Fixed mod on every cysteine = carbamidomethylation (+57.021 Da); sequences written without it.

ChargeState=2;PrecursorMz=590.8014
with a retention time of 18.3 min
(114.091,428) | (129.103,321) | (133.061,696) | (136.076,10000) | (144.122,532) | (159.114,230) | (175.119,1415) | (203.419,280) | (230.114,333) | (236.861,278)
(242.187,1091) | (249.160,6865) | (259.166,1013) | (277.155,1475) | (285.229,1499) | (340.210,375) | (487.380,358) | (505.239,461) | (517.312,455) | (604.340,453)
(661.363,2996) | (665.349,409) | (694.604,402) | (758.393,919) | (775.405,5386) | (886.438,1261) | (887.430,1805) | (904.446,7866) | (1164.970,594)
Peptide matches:
* YLENGSGTIAR (99%)
Mods: none; Chemical formula: C50H81N15O18; Theoretical neutral mass: 1179.5884 Da; Mass error: -0.1 ppm; Matched intensity: 80%; Backbone bonds with an ion: 6 of 10; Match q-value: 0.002; Taxon: Acanthamoeba castellanii; Precursor neutral mass: 1179.588 Da; Termini: one end was not made by the enzyme
Peak labels: 136.076 = imm(Y), 904.446 = y9, 249.160 = a2, 775.405 = y8, 661.363 = y7, 887.430 = y9-NH3, 277.155 = b2, 175.119 = y1, 886.438 = y9-H2O, 517.312 = y5, 604.340 = y6

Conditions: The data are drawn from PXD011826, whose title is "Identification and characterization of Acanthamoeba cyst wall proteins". The sample under study is from Acanthamoeba castellanii str. Neff. Recorded for this sample: strain: Neff; material: purified mature cyst walls. Digestion was done with trypsin.